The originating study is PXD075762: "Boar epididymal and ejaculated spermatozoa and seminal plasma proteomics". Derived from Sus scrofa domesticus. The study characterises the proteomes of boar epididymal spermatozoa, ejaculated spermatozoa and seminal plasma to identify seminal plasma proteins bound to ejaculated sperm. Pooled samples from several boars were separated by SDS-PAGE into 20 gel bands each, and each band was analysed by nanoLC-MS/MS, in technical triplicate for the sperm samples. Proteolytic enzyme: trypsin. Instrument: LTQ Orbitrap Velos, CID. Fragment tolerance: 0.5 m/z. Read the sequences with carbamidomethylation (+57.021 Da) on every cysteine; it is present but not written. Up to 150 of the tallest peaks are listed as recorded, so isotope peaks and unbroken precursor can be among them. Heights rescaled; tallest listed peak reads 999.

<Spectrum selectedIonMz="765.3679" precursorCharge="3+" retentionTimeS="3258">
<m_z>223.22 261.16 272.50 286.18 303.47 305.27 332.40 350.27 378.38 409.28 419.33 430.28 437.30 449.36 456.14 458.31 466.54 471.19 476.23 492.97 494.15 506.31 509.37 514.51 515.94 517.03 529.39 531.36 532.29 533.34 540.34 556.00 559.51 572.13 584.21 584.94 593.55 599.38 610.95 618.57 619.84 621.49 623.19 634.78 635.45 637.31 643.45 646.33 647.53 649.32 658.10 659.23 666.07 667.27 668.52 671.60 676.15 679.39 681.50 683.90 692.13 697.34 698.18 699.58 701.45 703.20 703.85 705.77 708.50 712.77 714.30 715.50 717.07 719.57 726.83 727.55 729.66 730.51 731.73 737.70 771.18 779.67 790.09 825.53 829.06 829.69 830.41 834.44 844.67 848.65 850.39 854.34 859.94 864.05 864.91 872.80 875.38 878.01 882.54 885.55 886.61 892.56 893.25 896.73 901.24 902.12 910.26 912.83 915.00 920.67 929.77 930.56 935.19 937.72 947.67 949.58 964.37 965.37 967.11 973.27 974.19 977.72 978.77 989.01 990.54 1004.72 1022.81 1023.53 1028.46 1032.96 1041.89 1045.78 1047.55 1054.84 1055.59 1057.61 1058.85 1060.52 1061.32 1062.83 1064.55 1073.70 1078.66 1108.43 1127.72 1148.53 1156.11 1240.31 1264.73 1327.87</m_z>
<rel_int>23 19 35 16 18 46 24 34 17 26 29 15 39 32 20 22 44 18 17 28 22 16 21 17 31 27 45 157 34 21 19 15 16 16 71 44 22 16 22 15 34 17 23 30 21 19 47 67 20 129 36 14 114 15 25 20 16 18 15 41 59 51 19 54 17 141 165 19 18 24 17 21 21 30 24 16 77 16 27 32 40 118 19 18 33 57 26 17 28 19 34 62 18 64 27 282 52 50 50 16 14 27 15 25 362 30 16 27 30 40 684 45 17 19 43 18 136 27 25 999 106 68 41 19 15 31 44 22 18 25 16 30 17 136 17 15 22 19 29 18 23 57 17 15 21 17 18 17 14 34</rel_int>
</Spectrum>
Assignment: DAYSGGSVNLYHVREDGWIR
Match confidence: near certain, 99%
Other contenders: none
Modifications: none
Monoisotopic mass: 2293.0876 Da
Bond coverage: 10 of 19
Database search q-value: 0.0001
Observed mass: 2293.082 Da
Residues the ladder does not order: D1-A2, N9-L10, Y11-E15, G17-R20
Peak assignments: y4 (531.36), y5 (646.33), y10++ (666.07), y12++ (779.67), y13++ (829.06), y14++ (872.80), y15++ (901.24), y16++ (929.77), y17++ (973.27), y17+++ (649.32), y18++ (1054.84), b3 (350.27), b4 (437.30), b10 (964.37), y4 isotope (532.29), y5 isotope (647.53), b10 isotope (965.37)